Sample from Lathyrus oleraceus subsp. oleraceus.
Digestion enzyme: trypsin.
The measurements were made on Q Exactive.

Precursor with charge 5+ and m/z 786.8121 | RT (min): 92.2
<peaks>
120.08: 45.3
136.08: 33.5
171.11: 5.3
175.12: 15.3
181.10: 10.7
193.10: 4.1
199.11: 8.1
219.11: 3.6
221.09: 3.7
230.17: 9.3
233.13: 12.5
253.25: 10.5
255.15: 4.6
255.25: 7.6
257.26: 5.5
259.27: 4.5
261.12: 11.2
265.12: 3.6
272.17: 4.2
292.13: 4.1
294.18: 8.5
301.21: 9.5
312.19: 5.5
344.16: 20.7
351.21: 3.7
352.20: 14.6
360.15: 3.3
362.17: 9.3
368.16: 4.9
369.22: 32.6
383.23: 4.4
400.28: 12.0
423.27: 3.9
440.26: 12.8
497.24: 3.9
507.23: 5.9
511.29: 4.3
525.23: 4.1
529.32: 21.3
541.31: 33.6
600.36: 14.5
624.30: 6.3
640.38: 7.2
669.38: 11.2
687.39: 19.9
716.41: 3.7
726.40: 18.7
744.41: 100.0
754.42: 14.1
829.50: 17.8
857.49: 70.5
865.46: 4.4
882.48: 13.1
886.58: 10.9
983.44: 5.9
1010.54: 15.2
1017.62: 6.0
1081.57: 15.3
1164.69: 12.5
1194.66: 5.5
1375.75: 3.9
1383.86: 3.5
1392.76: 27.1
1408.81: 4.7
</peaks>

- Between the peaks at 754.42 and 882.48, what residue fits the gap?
  Gap 128.06: glutamine (Q), residue mass 128.06.

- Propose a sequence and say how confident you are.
  #1 (tmt)-AVEASGIPYTYVSSNAFAGYFLPTLAQQNVTAPPR, probability 0.99

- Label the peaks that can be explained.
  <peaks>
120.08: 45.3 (imm F)
136.08: 33.5 (imm Y)
171.11: 5.3 (internal GI)
175.12: 15.3 (y1)
181.10: 10.7 (internal PT-H2O)
193.10: 4.1 (internal GY-CO)
199.11: 8.1 (internal PT)
219.11: 3.6 (internal AF)
221.09: 3.7 (internal GY)
230.17: 9.3 (whole tag)
233.13: 12.5 (internal PY-CO)
253.25: 10.5 (none)
255.15: 4.6 (y2-NH3)
255.25: 7.6 (none)
257.26: 5.5 (none)
259.27: 4.5 (none)
261.12: 11.2 (internal PY)
265.12: 3.6 (internal YT)
272.17: 4.2 (y2)
292.13: 4.1 (internal AGY)
294.18: 8.5 (internal LPT-H2O)
301.21: 9.5 (b1)
312.19: 5.5 (internal LPT)
344.16: 20.7 (internal PYT-H2O)
351.21: 3.7 (y3-H2O)
352.20: 14.6 (y3-NH3)
360.15: 3.3 (internal SSNA)
362.17: 9.3 (internal PYT)
368.16: 4.9 (internal GYF)
369.22: 32.6 (y3)
383.23: 4.4 (internal PTLA)
400.28: 12.0 (b2)
423.27: 3.9 (none)
440.26: 12.8 (y4)
497.24: 3.9 (none)
507.23: 5.9 (none)
511.29: 4.3 (internal PTLAQ)
525.23: 4.1 (internal PYTY)
529.32: 21.3 (b3)
541.31: 33.6 (y5)
600.36: 14.5 (b4)
624.30: 6.3 (internal PYTYV)
640.38: 7.2 (y6)
669.38: 11.2 (b5-H2O)
687.39: 19.9 (b5)
716.41: 3.7 (a6)
726.40: 18.7 (b6-H2O)
744.41: 100.0 (b6)
754.42: 14.1 (y7)
829.50: 17.8 (a7)
857.49: 70.5 (b7)
865.46: 4.4 (y8-NH3)
882.48: 13.1 (y8)
886.58: 10.9 (none)
983.44: 5.9 (none)
1010.54: 15.2 (y9)
1017.62: 6.0 (none)
1081.57: 15.3 (y10)
1164.69: 12.5 (none)
1194.66: 5.5 (y11)
1375.75: 3.9 (none)
1383.86: 3.5 (none)
1392.76: 27.1 (y13)
1408.81: 4.7 (none)
</peaks>

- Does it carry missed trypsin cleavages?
  Zero missed sites.

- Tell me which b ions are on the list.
  b1, b2, b3, b4, b5, b6 and b7.

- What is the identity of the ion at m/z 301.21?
  That peak, m/z 301.21, is b1: the first residue (A), charge 1+.

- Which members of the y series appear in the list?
  y1, y2, y3, y4, y5, y6, y7, y8, y9, y10, y11 and y13.